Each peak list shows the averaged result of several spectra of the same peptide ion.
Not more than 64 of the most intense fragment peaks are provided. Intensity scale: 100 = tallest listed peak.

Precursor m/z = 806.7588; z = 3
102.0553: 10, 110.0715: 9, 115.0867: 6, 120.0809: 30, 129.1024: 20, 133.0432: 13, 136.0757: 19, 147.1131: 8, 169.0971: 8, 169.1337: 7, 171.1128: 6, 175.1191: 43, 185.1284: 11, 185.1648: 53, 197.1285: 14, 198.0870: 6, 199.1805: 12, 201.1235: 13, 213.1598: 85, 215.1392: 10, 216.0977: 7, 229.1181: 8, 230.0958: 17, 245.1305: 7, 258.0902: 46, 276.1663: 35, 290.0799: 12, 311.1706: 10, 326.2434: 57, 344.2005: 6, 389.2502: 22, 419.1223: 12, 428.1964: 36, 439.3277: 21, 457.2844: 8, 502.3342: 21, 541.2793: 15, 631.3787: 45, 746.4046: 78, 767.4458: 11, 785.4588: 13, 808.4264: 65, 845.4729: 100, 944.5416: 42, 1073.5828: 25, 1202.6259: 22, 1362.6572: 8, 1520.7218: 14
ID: VIILMGSAIGTC[Carbamidomethyl]EEVVDELLTR
Confidence: very high, 99%
Mods: carbamidomethylation on C12; Chemical formula: C104H180N26O35S2; Bonds covered: 16 of 21; Protein match: Probable pyruvate-flavodoxin oxidoreductase (ydbK, P52647); Residues: 268-289; Taxon: Escherichia coli
Annotated peaks:
m/z 175.1191: y1+
m/z 276.1663: y2+
m/z 389.2502: y3+
m/z 502.3342: y4+
m/z 631.3787: y5+
m/z 746.4046: y6+
m/z 845.4729: y7+
m/z 944.5416: y8+
m/z 1073.5828: y9+
m/z 1202.6259: y10+
m/z 1362.6572: y11+
m/z 1520.7218: y13+
m/z 213.1598: b2+
m/z 326.2434: b3+
m/z 439.3277: b4+
m/z 785.4588: b8+
m/z 767.4458: b8-H2O+
m/z 185.1648: a2+
m/z 171.1128: internal IG
m/z 185.1284: internal AI
m/z 197.1285: internal LT-H2O
m/z 198.0870: internal GSA-H2O
m/z 201.1235: internal EV-CO
m/z 215.1392: internal LT
m/z 216.0977: internal GSA
m/z 229.1181: internal EV
m/z 245.1305: internal LM
m/z 290.0799: internal C[Carbamidomethyl]E
m/z 419.1223: internal C[Carbamidomethyl]EE
m/z 102.0553: imm. E
m/z 133.0432: imm. C(cam)

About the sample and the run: Sample from Escherichia coli. The method of fragmentation was HCD.